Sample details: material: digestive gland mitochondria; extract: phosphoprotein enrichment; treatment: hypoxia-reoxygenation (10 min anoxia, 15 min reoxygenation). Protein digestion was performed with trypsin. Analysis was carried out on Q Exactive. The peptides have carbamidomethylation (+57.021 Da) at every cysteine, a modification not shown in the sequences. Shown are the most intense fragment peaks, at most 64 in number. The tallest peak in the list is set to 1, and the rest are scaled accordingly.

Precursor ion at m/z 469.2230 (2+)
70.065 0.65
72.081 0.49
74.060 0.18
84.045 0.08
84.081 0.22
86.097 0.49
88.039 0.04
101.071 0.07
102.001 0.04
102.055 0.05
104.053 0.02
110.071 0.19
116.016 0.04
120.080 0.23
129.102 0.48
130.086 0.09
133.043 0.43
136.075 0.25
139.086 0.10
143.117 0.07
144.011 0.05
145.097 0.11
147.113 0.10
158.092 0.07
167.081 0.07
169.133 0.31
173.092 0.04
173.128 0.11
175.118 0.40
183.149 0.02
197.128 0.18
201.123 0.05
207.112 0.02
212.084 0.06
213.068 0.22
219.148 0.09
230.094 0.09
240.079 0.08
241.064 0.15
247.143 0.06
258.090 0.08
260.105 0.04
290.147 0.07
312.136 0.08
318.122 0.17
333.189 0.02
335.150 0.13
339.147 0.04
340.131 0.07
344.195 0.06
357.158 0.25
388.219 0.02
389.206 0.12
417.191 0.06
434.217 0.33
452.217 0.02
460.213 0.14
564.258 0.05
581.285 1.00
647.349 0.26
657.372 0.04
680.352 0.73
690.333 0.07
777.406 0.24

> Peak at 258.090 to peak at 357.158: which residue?
The residue mass of valine (V) is 99.068, which matches the gap of 99.068.

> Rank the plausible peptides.
- CPVFVCR (99%)

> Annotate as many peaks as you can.
175.118 y1; 335.150 y2; 434.217 y3; 581.285 y4; 680.352 y5; 777.406 y6; 389.206 y6++; 258.090 b2; 357.158 b3; 158.092 y1-NH3; 318.122 y2-NH3; 417.191 y3-NH3; 564.258 y4-NH3; 240.079 b2-H2O; 339.147 b3-H2O; 133.043 a1; 230.094 a2; 460.213 precursor-H2O++; 169.133 internal PV-CO; 197.128 internal PV; 219.148 internal VF-CO; 247.143 internal VF; 260.105 internal VC; 344.195 internal PVF; 70.065 imm(P); 72.081 imm(V); 120.080 imm(F)

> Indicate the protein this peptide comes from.
UspA domain-containing protein (MEDL_44993, A0A8S3TPE3), residues 145 to 151 (shared; other genes: 1).